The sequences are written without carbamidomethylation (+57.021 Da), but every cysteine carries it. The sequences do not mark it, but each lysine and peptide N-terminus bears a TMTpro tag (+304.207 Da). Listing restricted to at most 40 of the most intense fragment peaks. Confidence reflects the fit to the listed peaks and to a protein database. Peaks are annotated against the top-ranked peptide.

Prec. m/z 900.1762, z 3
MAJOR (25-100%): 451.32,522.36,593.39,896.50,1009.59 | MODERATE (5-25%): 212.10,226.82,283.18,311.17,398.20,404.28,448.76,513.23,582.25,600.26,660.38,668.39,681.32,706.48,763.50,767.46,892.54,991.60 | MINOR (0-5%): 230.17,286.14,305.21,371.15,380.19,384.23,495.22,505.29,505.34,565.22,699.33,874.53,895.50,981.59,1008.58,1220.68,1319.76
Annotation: 451.32 y1+ +K, 522.36 y2+ +A, 593.39 y3+ +A, 706.48 y4+ +L, 763.50 y5+ +G, 892.54 y6+ +E, 991.60 y7+ +V, 404.28 b1+ +V, 668.39 b3+ +TY, 767.46 b4+ +V, 896.50 b5+ +E, 1009.59 b6+ +I, 1220.68 b8+ +PN, 1319.76 b9+ +V, 874.53 y6-H2O+, 981.59 a6+, 212.10 internal PN, 286.14 internal VEG, 311.17 internal PNV, 398.20 internal PNVS, 513.23 internal PNVSD, 600.26 internal PNVSDS, 305.21 whole tag
Likeliest peptide: VTYVEIPNVSDSVVEGLAAK, 0.99
Modifications: only the fixed ones | Precursor mass error: -0.7 ppm | Cleavages seen: 14 of 19 | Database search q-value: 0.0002 | Protein match: Uncharacterized protein (Bd0500, Q6MQG8) | Residues: 56-75 | Taxon: Bdellovibrio bacteriovorus | Observed mass: 2697.507 Da | Stretches of unproven order: T2-Y3, P7-N8, S10-V13

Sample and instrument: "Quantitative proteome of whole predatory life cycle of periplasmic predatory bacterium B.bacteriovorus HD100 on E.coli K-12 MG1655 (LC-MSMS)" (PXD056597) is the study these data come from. The sample derives from Bdellovibrio bacteriovorus HD100. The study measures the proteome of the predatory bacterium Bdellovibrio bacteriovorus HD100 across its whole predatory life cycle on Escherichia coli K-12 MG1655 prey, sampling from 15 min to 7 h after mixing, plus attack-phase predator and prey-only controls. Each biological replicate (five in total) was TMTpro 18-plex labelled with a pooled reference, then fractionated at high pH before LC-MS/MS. Sample details: strain: HD100 and K-12 MG1655; material: cell pellet; genotype: wild type; medium: Ca/HEPES buffer. Digest: trypsin. Measured on Orbitrap Fusion Lumos.